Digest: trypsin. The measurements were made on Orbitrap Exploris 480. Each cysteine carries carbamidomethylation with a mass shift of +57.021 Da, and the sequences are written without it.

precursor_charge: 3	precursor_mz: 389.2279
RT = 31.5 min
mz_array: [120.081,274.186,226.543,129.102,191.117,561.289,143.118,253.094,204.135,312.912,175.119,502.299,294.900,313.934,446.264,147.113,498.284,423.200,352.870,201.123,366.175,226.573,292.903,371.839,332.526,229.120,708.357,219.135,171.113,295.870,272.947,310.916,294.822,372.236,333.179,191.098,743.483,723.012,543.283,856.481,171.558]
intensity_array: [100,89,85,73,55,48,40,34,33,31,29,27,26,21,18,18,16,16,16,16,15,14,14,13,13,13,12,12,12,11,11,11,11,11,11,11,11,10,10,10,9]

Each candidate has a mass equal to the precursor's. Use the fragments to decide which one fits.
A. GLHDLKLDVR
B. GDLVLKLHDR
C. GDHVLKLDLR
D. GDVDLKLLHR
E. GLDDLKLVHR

The answer is A, GLHDLKLDVR. Ion matches (b and y): 8 for A, 2 for B, 1 for C, 1 for D and 3 for E.

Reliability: confident, 99%
Fragment assignments: 143.118: a2; 171.113: b2; 175.119: y1; 274.186: y2; 332.526: y8(3+); 366.175: int LHD; 372.236: y6(2+); 423.200: b4; 498.284: y8(2+); 502.299: y4; 743.483: y6